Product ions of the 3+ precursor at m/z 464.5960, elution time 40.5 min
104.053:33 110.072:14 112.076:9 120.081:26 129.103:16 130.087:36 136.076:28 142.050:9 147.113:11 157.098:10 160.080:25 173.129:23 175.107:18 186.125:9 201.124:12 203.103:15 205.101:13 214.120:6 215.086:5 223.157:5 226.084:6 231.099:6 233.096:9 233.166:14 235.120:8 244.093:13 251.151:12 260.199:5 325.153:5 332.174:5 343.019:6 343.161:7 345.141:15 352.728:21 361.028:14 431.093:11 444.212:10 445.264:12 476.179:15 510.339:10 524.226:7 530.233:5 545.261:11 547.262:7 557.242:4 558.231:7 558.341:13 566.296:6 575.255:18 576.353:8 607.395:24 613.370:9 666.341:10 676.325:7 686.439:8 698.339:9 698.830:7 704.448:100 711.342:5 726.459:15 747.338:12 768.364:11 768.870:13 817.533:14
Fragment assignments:
| m/z | ion |
|---|---|
| 147.113 | y1 |
| 260.199 | y2 |
| 510.339 | y4 |
| 607.395 | y5 |
| 704.448 | y6 |
| 352.728 | y6²⁺ |
| 817.533 | y7 |
| 233.096 | b2 |
| 476.179 | b4 |
| 575.255 | b5 |
| 129.103 | y1-H2O |
| 130.087 | y1-NH3 |
| 215.086 | b2-H2O |
| 557.242 | b5-H2O |
| 558.231 | b5-NH3 |
| 768.364 | b7-NH3 |
| 205.101 | a2 |
| 186.125 | int(NV-CO) |
| 203.103 | int(TE-CO) |
| 214.120 | int(NV) |
| 223.157 | int(HI-CO) |
| 226.084 | int(EN-H2O) |
| 231.099 | int(TE) |
| 235.120 | int(PH) |
| 244.093 | int(EN) |
| 251.151 | int(HI) |
| 325.153 | int(ENV-H2O) |
| 332.174 | int(PPH) |
| 343.161 | int(ENV) |
| 345.141 | int(TEN) |
| 444.212 | int(TENV) |
| 558.341 | int(PPHIL) |
| 104.053 | M immonium |
| 110.072 | H immonium |
ID: MTENVLPPHILK
How sure: 0.99
PTMs: none
Elemental formula: C63H106N16O17S
Theoretical neutral mass: 1390.7643 Da
Explained intensity: 58%
Protein match: Peroxisomal hydratase-dehydrogenase-epimerase (FOX2, Q02207)
Organism: Saccharomyces cerevisiae

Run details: In terms of species, the sample is from Saccharomyces cerevisiae. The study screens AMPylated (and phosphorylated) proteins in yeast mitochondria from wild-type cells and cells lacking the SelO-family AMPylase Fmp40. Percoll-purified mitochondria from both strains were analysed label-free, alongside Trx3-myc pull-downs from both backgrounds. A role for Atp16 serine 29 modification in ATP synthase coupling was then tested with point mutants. The sample: material: mitochondria; method: Orbitrap Exploris 480, DDA positive mode. Enzymatic digestion was performed using trypsin.